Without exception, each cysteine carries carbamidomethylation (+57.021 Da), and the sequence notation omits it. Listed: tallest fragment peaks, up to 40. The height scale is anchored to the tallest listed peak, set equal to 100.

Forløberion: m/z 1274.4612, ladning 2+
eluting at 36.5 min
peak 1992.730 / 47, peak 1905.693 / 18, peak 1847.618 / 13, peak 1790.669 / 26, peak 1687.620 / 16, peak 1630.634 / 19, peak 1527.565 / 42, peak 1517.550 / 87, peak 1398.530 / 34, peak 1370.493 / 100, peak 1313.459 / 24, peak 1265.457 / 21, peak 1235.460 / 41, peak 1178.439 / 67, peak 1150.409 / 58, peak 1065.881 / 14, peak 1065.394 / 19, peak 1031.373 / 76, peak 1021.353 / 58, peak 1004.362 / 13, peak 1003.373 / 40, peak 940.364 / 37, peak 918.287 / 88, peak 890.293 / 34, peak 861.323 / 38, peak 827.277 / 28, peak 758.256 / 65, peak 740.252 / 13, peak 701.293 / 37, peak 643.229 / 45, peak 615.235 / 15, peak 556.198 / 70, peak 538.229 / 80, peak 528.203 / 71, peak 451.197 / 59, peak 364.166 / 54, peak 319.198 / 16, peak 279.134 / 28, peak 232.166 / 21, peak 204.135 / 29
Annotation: 204.14: y2; 364.17: y3; 451.20: y4; 528.20: a4; 538.23: y5; 556.20: b4; 615.24: a5; 643.23: b5; 701.29: y6; 740.25: b6-H2O; 758.26: b6; 861.32: y7; 890.29: a7; 918.29: b7; 1003.37: a8; 1021.35: y8; 1031.37: b8; 1065.39: y17 2+; 1178.44: b9; 1235.46: b10; 1265.46: parent-H2O 2+; 1313.46: y10; 1370.49: y11; 1398.53: b11; 1517.55: y12; 1527.57: b12; 1630.63: y13; 1790.67: y14; 1847.62: b14; 1905.69: y15; 1992.73: y16
Top candidate: CQ(-nh3)FHSDCIFGYECCYSSCGK, moderate, 75% / something else, very weak, 25%
Precursor neutral mass: 2546.908 Da

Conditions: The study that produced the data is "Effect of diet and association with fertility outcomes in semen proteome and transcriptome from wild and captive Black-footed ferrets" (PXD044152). Sample origin: Mustela nigripes. Experimental condition: material: semen (pooled by diet group); method: C18 nanoLC 60 min, Orbitrap Exploris 480, data-dependent acquisition. Enzymatic digestion was performed using trypsin.